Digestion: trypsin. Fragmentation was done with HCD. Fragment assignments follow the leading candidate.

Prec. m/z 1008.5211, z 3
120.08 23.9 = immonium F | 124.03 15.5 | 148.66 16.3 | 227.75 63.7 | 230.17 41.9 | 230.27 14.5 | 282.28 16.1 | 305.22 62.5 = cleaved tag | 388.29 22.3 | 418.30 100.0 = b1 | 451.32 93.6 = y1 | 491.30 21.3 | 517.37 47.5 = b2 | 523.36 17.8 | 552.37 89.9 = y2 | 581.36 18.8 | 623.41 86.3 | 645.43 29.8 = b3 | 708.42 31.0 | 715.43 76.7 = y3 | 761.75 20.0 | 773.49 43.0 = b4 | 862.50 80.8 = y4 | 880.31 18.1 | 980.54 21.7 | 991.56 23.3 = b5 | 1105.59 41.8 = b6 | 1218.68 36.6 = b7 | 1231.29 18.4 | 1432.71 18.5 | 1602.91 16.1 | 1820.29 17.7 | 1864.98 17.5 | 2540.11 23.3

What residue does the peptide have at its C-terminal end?
Lysine, symbol K.

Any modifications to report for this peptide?
Affirmative: a TMTpro tag on the N-terminus, dioxidation on W5 and a TMTpro tag on K19.

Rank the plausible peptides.
(+304.21)-IVQQW(+31.99)NLQDNDDDQLFYTK(+304.21) [0.90]

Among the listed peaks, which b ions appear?
b1, b2, b3, b4, b5, b6 and b7.